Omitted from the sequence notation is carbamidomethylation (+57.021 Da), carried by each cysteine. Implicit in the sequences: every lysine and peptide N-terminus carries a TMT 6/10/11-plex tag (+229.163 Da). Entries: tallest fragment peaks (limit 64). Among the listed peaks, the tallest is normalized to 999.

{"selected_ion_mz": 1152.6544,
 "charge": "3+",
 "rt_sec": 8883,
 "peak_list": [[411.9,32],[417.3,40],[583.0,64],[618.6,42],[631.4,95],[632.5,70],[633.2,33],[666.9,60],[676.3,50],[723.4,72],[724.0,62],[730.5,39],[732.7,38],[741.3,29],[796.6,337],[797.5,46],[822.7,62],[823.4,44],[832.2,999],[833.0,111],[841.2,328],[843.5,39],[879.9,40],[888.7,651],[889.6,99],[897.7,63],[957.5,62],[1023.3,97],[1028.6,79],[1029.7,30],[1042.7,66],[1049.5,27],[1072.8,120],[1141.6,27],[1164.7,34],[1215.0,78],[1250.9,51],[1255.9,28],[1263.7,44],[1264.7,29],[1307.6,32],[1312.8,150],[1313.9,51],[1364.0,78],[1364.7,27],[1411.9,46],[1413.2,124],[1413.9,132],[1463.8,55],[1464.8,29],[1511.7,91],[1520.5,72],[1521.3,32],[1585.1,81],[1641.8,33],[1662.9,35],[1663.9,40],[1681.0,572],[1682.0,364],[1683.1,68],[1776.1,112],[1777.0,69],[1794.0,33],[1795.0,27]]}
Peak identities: 411.9 b(6)++; 417.3 y(3)+; 583.0 b(9)++; 631.4 y(5)+; 730.5 y(6)+; 796.6 b(13)++; 822.7 b(6)+; 832.2 b(14)++; 841.2 y(16)++; 843.5 y(7)+; 888.7 b(15)++; 897.7 y(17)++; 957.5 y(8)+; 1023.3 b(18)++; 1028.6 y(9)+; 1029.7 y(9)+ iso1; 1049.5 b(8)+; 1072.8 b(19)++; 1141.6 y(10)+; 1164.7 b(9)+; 1215.0 b(22)++; 1255.9 y(11)+; 1263.7 b(10)+; 1264.7 b(10)+ iso1; 1312.8 y(12)+; 1313.9 y(12)+ iso1; 1364.0 b(25)++; 1411.9 y(13)+; 1413.2 b(26)++; 1511.7 b(28)-H2O++; 1520.5 b(28)++; 1585.1 b(29)++; 1662.9 b(14)+; 1663.9 y(16)-NH3+; 1681.0 y(16)+; 1682.0 y(16)+ iso1; 1776.1 b(15)+; 1794.0 y(17)+; 1795.0 y(17)+ iso1
Sequences that fit:
1. SLAHLALNDVSLQALPGDVGNLANLVTLELR - very strong
Elemental formula: C150[13C]4H260N41[15N]O47; Theoretical neutral mass: 3454.9351 Da; Mass error: +1.8 ppm; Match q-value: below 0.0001; Protein match: Protein scribble homolog (SCRIB, Q14160); Organism: Homo sapiens; Order taken from the database: S1-A6, L7-N8, S11-Q13, P16-D18, T27-L28, L30-R31

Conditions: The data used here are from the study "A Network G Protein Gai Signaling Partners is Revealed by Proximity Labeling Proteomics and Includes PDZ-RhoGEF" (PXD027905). Biological source: Homo sapiens. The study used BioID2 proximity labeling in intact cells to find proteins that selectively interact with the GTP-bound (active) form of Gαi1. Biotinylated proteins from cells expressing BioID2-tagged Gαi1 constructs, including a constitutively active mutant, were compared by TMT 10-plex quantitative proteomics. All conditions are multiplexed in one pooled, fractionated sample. The proteins had been digested by trypsin. Acquisition: CID on Orbitrap Fusion. Fragment m/z values are accurate only to about 0.5.